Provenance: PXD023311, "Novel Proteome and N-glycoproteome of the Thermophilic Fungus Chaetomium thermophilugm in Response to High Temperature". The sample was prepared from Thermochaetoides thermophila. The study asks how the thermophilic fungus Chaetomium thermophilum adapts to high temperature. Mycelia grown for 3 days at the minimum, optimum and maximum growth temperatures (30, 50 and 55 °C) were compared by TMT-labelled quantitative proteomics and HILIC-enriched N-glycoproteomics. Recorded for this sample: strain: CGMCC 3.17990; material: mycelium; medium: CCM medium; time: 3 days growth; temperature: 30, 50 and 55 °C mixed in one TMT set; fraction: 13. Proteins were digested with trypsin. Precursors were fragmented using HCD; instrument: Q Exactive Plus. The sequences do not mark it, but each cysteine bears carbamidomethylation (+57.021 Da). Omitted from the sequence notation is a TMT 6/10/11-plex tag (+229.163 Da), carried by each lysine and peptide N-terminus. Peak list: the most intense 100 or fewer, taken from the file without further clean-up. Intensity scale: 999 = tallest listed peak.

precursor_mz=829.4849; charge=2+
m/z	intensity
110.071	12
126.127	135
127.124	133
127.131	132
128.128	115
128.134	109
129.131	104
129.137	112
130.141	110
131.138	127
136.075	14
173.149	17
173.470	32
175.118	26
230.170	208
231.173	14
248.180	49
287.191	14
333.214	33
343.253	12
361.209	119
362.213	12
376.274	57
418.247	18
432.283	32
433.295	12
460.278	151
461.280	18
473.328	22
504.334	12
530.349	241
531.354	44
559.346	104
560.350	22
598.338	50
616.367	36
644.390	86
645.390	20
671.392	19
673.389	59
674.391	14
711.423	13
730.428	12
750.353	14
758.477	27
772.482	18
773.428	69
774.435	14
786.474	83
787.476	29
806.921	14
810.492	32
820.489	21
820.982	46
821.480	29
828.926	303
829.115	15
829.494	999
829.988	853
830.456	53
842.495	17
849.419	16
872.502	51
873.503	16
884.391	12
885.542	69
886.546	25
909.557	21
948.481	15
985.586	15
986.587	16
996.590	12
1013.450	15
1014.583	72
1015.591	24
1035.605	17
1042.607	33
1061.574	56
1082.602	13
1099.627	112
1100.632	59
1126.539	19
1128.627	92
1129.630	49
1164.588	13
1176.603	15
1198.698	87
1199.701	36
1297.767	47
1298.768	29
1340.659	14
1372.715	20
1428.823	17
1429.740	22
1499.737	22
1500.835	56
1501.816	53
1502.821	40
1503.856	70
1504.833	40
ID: MVVGGLVENPGK, 99%
PTMs: only the fixed ones
Theoretical neutral mass: 1656.9639 Da
Mass error: -5.2 ppm
Matched intensity: 52%
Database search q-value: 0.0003
Protein match: Mitochondrial-processing peptidase subunit alpha (CTHT_0026780, G0S6M9)
Residues: 518-529
Observed mass: 1656.955 Da
Residues whose order the peaks leave open: none
Peak identities: tag reporter (126.127); tag reporter (127.124); tag reporter (127.131); tag reporter (128.128); tag reporter (128.134); tag reporter (129.131); tag reporter (129.137); tag reporter (130.141); tag reporter (131.138); intact tag (230.170); intact tag isotope (231.173); a1 (333.214); b1 (361.209); b1 isotope (362.213); y1 (376.274); a2 (432.283); y2 (433.295); b2 (460.278); b2 isotope (461.280); y3 (530.349); y3 isotope (531.354); b3 (559.346); b3 isotope (560.350); b4 (616.367); y4 (644.390); a5 (645.390); b5 (673.389); b5 isotope (674.391); a6 (758.477); y5 (773.428); y5 isotope (774.435); b6 (786.474); b6 isotope (787.476); prec-H2O++ (820.489); prec-NH3++ (820.982); prec-NH3++ isotope (821.480); y6 (872.502); y6 isotope (873.503); b7 (885.542); b7 isotope (886.546); y7 (985.586); a8 (986.587); b8 (1014.583); b8 isotope (1015.591); y8 (1042.607); y9-NH3 (1082.602); y9 (1099.627); a9 (1100.632); b9 (1128.627); b9 isotope (1129.630); y10 (1198.698); y10 isotope (1199.701); y11 (1297.767); y11 isotope (1298.768)